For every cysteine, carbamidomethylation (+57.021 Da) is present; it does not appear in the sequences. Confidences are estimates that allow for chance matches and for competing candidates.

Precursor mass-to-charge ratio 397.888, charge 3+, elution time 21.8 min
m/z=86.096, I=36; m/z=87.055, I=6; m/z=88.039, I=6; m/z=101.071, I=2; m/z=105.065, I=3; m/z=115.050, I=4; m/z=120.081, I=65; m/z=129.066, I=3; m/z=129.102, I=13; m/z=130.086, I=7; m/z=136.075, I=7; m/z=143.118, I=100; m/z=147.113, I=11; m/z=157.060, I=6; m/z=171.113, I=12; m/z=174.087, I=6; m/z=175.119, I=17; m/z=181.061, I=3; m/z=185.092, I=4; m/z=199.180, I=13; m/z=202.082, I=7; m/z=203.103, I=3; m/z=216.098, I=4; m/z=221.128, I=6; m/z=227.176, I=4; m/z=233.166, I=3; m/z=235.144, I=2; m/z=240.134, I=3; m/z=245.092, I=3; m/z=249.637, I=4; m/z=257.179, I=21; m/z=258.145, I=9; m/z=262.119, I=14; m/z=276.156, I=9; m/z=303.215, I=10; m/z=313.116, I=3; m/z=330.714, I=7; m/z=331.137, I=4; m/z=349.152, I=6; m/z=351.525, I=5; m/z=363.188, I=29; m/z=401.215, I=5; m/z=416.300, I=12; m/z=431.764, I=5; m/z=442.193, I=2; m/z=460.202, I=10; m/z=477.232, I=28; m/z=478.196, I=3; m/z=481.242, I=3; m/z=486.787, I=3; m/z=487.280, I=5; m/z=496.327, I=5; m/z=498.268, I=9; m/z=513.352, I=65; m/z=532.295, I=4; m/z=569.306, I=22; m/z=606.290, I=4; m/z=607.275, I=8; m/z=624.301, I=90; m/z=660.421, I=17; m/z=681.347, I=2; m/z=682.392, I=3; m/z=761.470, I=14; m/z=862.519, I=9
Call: NSQTTFPLKR 99%
Mods: none
Elemental formula: C52H86N16O16
Theoretical neutral mass: 1190.6408 Da
Cleavages seen: 8 of 9
Species: Toxoplasma gondii
Stretches of unproven order: N1-S2
Marked peaks:
| m/z | ion |
|---|---|
| 120.081 | Imm-F |
| 513.352 | y4 |
| 86.096 | Imm-L/I |
| 257.179 | y4^2+ |
| 660.421 | y5 |
| 175.119 | y1 |
| 761.470 | y6 |
| 416.300 | y3 |
| 303.215 | y2 |
| 862.519 | y7 |
| 330.714 | y5^2+ |
| 202.082 | b2 |
| 174.087 | a2 |
| 87.055 | a1 |
| 496.327 | y4-17 |
| 487.280 | y8-17^2+ |
| 431.764 | y7^2+ |
| 486.787 | y8-18^2+ |
| 313.116 | b3-17 |
| 101.071 | Imm-Q |

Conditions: Species sampled: Toxoplasma gondii ME49. The sample: strain: ME49; extract: in-gel tryptic digest. Protein cleavage by trypsin. Mass spectrometer used: Orbitrap Eclipse.